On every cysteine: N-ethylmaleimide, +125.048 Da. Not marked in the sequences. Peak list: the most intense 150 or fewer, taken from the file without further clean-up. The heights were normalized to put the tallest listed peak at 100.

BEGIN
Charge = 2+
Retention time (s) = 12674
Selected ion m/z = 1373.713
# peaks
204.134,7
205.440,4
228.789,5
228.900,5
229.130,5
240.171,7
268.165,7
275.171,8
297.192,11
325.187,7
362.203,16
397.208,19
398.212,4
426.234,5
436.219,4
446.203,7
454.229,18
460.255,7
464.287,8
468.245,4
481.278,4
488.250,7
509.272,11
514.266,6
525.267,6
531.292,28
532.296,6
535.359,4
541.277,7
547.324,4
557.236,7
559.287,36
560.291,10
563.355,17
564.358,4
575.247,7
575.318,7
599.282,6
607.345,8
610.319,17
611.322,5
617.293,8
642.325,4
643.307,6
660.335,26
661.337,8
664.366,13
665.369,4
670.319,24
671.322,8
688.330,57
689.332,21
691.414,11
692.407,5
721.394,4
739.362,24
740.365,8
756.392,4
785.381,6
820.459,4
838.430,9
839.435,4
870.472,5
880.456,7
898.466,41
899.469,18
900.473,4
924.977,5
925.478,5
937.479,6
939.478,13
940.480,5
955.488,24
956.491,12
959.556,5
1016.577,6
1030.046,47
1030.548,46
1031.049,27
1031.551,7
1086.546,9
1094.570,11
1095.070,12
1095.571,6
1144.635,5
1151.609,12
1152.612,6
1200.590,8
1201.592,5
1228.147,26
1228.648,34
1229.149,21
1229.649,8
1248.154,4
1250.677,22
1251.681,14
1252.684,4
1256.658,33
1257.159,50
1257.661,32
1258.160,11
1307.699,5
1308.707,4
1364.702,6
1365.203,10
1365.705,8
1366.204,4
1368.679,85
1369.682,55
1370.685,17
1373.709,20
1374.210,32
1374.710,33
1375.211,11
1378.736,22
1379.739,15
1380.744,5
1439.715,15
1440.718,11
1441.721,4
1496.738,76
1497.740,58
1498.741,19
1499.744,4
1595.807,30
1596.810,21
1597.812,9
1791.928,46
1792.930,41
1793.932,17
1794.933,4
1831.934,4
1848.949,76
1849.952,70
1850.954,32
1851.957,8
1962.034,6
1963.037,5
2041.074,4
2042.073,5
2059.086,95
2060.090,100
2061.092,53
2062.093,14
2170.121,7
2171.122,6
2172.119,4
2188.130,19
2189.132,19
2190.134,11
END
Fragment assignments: [(204.134, "y2"), (268.165, "int PGI"), (275.171, "y3"), (325.187, "int GPGI"), (362.203, "y4"), (397.208, "int PGIE"), (398.212, "int PGIE iso1"), (446.203, "b5"), (464.287, "int PIGPV"), (509.272, "y5"), (531.292, "a6"), (532.296, "a6 iso1"), (541.277, "b6-H2O"), (559.287, "b6"), (560.291, "b6 iso1"), (563.355, "int PIGPVV"), (564.358, "int PIGPVV iso1"), (607.345, "int PGIEPI"), (610.319, "y6"), (611.322, "y6 iso1"), (660.335, "a7"), (661.337, "a7 iso1"), (670.319, "b7-H2O"), (671.322, "b7-H2O iso1"), (688.330, "b7"), (689.332, "b7 iso1"), (739.362, "y7"), (740.365, "y7 iso1"), (785.381, "b8"), (838.430, "y8"), (839.435, "y8 iso1"), (870.472, "a9"), (880.456, "b9-H2O"), (898.466, "b9"), (899.469, "b9 iso1"), (900.473, "b9 iso2"), (924.977, "y19++"), (925.478, "y19++ iso1"), (937.479, "b10-H2O"), (939.478, "y9"), (940.480, "y9 iso1"), (955.488, "b10"), (956.491, "b10 iso1"), (1030.046, "y21++"), (1030.548, "y21++ iso1"), (1031.049, "y21++ iso2"), (1031.551, "y21++ iso3"), (1086.546, "y10"), (1094.570, "y22++"), (1095.070, "y22++ iso1"), (1095.571, "y22++ iso2"), (1151.609, "b12"), (1152.612, "b12 iso1"), (1200.590, "y11"), (1201.592, "y11 iso1"), (1228.147, "y25++"), (1228.648, "y25++ iso1"), (1229.149, "y25++ iso2"), (1229.649, "y25++ iso3"), (1248.154, "y26-NH3++"), (1250.677, "b13"), (1251.681, "b13 iso1"), (1252.684, "b13 iso2"), (1256.658, "y26++"), (1257.159, "y26++ iso1"), (1257.661, "y26++ iso2"), (1258.160, "y26++ iso3"), (1307.699, "b14"), (1308.707, "b14 iso1"), (1364.702, "precursor-H2O++"), (1365.203, "precursor-H2O++ iso1"), (1365.705, "precursor-H2O++ iso2"), (1366.204, "precursor-H2O++ iso3"), (1368.679, "y13"), (1369.682, "y13 iso1"), (1370.685, "y13 iso2"), (1373.709, "precursor++"), (1374.210, "precursor++ iso1"), (1374.710, "precursor++ iso2"), (1375.211, "precursor++ iso3"), (1378.736, "b15"), (1379.739, "b15 iso1"), (1380.744, "b15 iso2"), (1439.715, "y14"), (1440.718, "y14 iso1"), (1441.721, "y14 iso2"), (1496.738, "y15"), (1497.740, "y15 iso1"), (1498.741, "y15 iso2"), (1499.744, "y15 iso3"), (1595.807, "y16"), (1596.810, "y16 iso1"), (1597.812, "y16 iso2"), (1791.928, "y18"), (1792.930, "y18 iso1"), (1793.932, "y18 iso2"), (1794.933, "y18 iso3"), (1831.934, "y19-NH3"), (1848.949, "y19"), (1849.952, "y19 iso1"), (1850.954, "y19 iso2"), (1851.957, "y19 iso3"), (1962.034, "y20"), (1963.037, "y20 iso1"), (2041.074, "y21-H2O"), (2042.073, "y21-NH3"), (2059.086, "y21"), (2060.090, "y21 iso1"), (2061.092, "y21 iso2"), (2062.093, "y21 iso3"), (2170.121, "y22-H2O"), (2171.122, "y22-H2O iso1"), (2172.119, "y22-H2O iso2"), (2188.130, "y22"), (2189.132, "y22 iso1"), (2190.134, "y22 iso2")]
Proposed sequence: AYGPGIEPIGPVVGAPANFTVETFSAGK [0.99]
PTMs: none | Calculated mass: 2745.4014 Da | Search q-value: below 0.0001 | Order not fixed by the main ion series: A1-Y2, P4-G5, P11-V12, P16-A17, G27-K28

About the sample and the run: The origin of the sample is Drosophila melanogaster. Experimental condition: strain: S2R+; material: cells; genotype: control knockdown (lacZ dsRNA). enzyme=trypsin. Fragmentation: HCD; instrument: Q Exactive Plus.